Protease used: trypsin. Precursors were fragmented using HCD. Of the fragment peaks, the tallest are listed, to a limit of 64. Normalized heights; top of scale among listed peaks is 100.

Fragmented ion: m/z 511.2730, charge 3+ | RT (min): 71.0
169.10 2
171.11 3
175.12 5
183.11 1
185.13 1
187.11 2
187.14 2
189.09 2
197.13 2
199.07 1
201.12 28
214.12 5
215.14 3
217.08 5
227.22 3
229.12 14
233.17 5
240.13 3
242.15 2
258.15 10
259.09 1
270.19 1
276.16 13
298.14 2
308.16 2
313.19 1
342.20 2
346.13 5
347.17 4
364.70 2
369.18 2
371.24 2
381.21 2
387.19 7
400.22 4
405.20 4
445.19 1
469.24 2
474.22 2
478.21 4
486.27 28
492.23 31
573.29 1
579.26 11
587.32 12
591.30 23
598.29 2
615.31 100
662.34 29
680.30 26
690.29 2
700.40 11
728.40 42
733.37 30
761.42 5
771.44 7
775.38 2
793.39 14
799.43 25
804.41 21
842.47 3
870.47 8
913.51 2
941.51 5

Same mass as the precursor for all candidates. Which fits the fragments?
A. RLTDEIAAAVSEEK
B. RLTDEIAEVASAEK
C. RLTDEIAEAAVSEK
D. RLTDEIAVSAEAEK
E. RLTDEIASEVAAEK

A (RLTDEIAAAVSEEK).

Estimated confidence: firm, 99%
Ion assignments: 615.31 is b5 | 728.40 is b6 | 492.23 is y4 | 733.37 is y7 | 662.34 is y6 | 486.27 is b4 | 799.43 is b7 | 591.30 is y5 | 804.41 is y8 | 276.16 is y2 | 587.32 is a5 | 700.40 is a6 | 258.15 is y2-H2O | 870.47 is b8 | 387.19 is y3-H2O | 771.44 is a7 | 217.08 is internal TD | 941.51 is b9 | 346.13 is internal TDE | 214.12 is internal AAA | 405.20 is y3 | 400.22 is b7++ | 842.47 is a8 | 171.11 is internal AV | 215.14 is internal LT | 913.51 is a9 | 474.22 is y4-H2O | 169.10 is internal VS-H2O | 242.15 is internal AAV | 469.24 is b4-NH3 | 189.09 is internal TD-CO | 197.13 is internal LT-H2O | 364.70 is b6++ | 598.29 is b5-NH3 | 187.14 is internal LT-CO | 371.24 is b3 | 187.11 is internal VS | 308.16 is b5++ | 573.29 is y5-H2O | 313.19 is internal AAAV | 199.07 is internal TD-H2O | 270.19 is b2 | 185.13 is internal IA | 445.19 is internal VSEE | 259.09 is internal EE
Probable second peptide in the scan: DLLTTMGDR/2 at m/z 511.25, with 175.12 is y1 | 229.12 is b2 | 342.20 is b3 | 347.17 is y3 | 478.21 is y4 | 579.26 is y5 | 680.30 is y6 | 793.39 is y7